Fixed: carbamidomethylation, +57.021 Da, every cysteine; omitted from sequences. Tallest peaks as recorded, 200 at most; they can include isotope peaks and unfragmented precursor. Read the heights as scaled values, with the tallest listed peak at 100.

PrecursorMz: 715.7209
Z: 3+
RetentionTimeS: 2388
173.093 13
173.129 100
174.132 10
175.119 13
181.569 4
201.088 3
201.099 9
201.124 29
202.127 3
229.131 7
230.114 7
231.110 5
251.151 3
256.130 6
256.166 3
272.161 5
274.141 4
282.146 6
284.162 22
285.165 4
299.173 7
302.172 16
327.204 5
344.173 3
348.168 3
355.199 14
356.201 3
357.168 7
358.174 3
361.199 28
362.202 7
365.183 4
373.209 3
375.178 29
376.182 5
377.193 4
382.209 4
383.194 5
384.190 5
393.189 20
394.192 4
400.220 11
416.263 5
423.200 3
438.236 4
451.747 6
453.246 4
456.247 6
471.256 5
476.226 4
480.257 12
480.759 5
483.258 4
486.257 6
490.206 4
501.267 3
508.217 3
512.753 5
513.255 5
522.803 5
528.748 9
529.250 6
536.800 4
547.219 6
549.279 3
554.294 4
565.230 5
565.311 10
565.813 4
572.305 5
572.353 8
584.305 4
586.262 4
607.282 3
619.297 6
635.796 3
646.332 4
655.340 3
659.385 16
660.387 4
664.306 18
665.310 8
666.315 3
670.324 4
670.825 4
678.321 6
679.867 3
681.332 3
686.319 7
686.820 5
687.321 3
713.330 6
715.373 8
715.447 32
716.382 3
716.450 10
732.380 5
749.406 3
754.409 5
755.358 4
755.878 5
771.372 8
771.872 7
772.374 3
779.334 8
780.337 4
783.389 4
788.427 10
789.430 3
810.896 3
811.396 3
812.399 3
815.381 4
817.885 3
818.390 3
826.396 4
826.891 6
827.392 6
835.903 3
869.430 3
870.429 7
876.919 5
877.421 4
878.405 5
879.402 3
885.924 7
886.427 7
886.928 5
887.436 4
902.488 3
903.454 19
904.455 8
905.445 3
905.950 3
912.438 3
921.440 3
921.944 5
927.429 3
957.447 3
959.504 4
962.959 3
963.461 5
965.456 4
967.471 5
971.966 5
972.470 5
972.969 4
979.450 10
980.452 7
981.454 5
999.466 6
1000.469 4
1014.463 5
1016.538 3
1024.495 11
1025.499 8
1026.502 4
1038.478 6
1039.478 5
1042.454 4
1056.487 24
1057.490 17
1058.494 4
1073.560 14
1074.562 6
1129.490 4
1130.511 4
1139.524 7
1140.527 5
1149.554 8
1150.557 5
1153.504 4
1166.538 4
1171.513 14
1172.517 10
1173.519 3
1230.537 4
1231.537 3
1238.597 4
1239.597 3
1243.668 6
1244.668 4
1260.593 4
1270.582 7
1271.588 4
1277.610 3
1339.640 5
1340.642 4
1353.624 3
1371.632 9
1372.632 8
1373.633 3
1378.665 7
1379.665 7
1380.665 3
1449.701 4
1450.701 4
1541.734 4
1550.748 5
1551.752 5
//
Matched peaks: y1 +R (175.119); y3 +AK[+42.0106] (416.263); y5 +GV (572.353); y6 +S (659.385); y7 +E (788.427); y8 +D (903.454); y9 +L (1016.538); y10 +G (1073.560); y12 +GL (1243.668); b2 +TA (173.093); b6 (619.297); b7 +I (732.380); b8 +K[+42.0106] (902.488); b8²⁺ (451.747); b9 +G (959.504); b9²⁺ (480.257); b10²⁺ +L (536.800); b11²⁺ +G (565.311); b9-H2O²⁺ (471.256); b9²⁺ isotope (480.759); b11²⁺ isotope (565.813); y6 isotope (660.387); y7 isotope (789.430); y8 isotope (904.455); y10 isotope (1074.562); y12 isotope (1244.668)
Top hit: TAAHTHIK[+42.0106]GLGLDESGVAK[+42.0106]R, 90%
Modifications: acetylation on K8 and acetylation on K19
Monoisotopic mass: 2144.1338 Da
Mass error: +3.3 ppm
Bonds covered: 13 of 19
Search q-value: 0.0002
Protein: RuvB-like protein 1 (RVB1, Q03940)
Organism: Saccharomyces cerevisiae
Order not shown by the fragments: T1-A2, A3-H6, G16-V17, A18-K19

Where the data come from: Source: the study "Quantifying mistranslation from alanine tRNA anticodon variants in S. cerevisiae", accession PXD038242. Organism(s): Saccharomyces cerevisiae. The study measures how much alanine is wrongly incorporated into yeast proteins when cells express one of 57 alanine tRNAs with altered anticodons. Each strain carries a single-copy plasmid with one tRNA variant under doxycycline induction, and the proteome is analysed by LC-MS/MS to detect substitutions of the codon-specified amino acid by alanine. Sample details: material: cells; medium: medium lacking leucine and uracil. The enzyme used for digestion was trypsin. Peptides were fragmented with HCD and the spectra were recorded on Orbitrap Eclipse.